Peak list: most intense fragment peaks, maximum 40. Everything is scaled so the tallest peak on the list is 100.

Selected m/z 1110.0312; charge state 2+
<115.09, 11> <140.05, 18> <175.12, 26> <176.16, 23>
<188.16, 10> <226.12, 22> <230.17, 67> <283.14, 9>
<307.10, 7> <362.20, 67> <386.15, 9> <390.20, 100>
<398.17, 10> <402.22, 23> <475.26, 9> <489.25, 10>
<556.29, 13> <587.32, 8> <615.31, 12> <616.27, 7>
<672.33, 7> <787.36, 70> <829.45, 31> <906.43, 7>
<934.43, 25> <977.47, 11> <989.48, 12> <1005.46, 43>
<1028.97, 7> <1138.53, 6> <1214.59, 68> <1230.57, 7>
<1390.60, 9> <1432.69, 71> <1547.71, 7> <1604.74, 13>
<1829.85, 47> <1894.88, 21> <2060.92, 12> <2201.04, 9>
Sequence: [+229.1629]-C[+57.0215]PQGN[+0.9840]FAPQC[+57.0215]PGTVTAQR
Confidence in the match: 0.99
Monoisotopic mass: 2218.0462 Da
Mass error: +0.7 ppm
Matched intensity: 82%
Bonds covered: 10 of 17
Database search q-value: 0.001
Protein match: EGF-like domain-containing protein (NEMVEDRAFT_v1g24372, A7SBY7)
Position in protein: 47-64
Taxon: Nematostella vectensis
Neutral mass: 2218.048 Da
Interpreted peaks: 175.12 -> y1; 475.26 -> y4; 829.45 -> y8; 989.48 -> y9; 1214.59 -> y11; 1432.69 -> y13; 1547.71 -> y14; 1604.74 -> y15; 1829.85 -> y17; 390.20 -> b1; 615.31 -> b3; 672.33 -> b4; 787.36 -> b5; 934.43 -> b6; 1005.46 -> b7; 1230.57 -> b9; 1390.60 -> b10; 906.43 -> y17-H2O^2+; 362.20 -> a1; 587.32 -> a3; 977.47 -> a7; 226.12 -> int PQ; 283.14 -> int PQG; 386.15 -> int PQC[+57.0215]; 398.17 -> int PQGN[+0.9840]; 616.27 -> int PQGN[+0.9840]FA; 230.17 -> intact tag

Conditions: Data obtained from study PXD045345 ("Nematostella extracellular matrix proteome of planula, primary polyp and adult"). Organism of origin: Nematostella vectensis. Sample conditions: material: decellularized mesoglea (extracellular matrix). The proteins were cleaved with trypsin. Data acquired on Q Exactive.